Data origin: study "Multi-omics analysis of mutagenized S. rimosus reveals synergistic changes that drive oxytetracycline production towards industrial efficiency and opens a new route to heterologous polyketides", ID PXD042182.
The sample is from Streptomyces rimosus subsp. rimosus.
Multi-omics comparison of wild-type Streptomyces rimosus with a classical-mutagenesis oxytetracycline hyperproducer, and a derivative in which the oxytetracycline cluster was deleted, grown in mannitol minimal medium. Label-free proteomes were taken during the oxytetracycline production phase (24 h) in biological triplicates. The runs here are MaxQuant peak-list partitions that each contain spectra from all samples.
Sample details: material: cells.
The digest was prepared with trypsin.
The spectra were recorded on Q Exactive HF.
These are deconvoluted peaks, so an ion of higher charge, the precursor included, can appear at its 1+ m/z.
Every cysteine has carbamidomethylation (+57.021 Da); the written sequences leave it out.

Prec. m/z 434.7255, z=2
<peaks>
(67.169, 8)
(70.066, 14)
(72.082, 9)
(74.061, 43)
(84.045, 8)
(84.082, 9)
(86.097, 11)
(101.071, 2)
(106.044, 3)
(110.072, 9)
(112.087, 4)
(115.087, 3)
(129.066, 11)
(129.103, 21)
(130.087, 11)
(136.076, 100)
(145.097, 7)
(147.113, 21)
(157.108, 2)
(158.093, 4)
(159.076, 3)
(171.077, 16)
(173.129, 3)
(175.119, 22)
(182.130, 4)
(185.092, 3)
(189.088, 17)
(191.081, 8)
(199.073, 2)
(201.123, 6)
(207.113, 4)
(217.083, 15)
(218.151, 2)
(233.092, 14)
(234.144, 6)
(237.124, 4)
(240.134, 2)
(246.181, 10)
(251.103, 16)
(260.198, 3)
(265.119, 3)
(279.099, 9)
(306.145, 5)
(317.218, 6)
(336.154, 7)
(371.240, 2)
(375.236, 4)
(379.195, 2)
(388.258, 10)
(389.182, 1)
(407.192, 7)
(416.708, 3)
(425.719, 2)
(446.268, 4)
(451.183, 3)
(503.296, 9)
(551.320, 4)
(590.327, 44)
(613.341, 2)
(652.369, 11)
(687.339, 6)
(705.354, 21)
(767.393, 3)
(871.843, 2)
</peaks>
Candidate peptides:
  TDTYAAVK [99%]
Mods: none | Calculated mass: 867.4338 Da | Precursor mass error: +3.0 ppm | Share of listed intensity explained: 51% | Bonds covered: 7 of 7 | From protein: Glucose-6-phosphate 1-dehydrogenase (zwf, A0ABY3ZA83) | Organism: Streptomyces rimosus
Assigned peaks: Imm-Y 136.076; a1 74.061; y1 147.113; y1-18 129.103; a2 189.088; b2 217.083; y1-17 130.087; y6 652.369; y2 246.181; y4 388.258; Imm-K-17 84.082; Imm-V 72.082; TYA internal 336.154; TYAA internal 407.192; y3 317.218; YAA internal 306.145; y5 551.320; TY-28 internal 237.124; y7 767.393; TY internal 265.119; DTYA internal 451.183; precursor-18^2 425.719; b2-18 199.073